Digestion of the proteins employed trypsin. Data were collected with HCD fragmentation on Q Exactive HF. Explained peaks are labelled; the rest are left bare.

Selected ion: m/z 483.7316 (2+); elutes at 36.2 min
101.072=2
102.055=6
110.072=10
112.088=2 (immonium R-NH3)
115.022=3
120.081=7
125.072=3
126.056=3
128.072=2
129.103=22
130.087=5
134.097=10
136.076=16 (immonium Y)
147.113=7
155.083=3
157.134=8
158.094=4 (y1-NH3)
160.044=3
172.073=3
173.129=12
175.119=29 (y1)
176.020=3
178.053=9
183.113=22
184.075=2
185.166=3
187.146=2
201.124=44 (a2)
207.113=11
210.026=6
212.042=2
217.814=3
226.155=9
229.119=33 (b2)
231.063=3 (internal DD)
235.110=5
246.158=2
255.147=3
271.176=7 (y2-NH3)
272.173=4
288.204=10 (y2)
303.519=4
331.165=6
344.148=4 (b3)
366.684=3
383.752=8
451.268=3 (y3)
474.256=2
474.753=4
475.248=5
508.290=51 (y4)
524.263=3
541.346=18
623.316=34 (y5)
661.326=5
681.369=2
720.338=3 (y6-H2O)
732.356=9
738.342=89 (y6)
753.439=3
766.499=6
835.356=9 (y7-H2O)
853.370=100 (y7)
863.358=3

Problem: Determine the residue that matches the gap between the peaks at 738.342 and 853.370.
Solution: The gap is 115.028, which matches aspartate (D), residue mass 115.027.

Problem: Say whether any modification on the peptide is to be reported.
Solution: Negative.

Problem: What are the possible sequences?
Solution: LDDDGYIR (confident)

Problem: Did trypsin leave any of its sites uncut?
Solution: None present.

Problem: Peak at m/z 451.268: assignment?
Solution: At m/z 451.268 the ion is y3, which denotes the last 3 residues (YIR), charge 1+.

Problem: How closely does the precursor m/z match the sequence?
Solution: The expected m/z is 483.7300, making the error +3.3 ppm.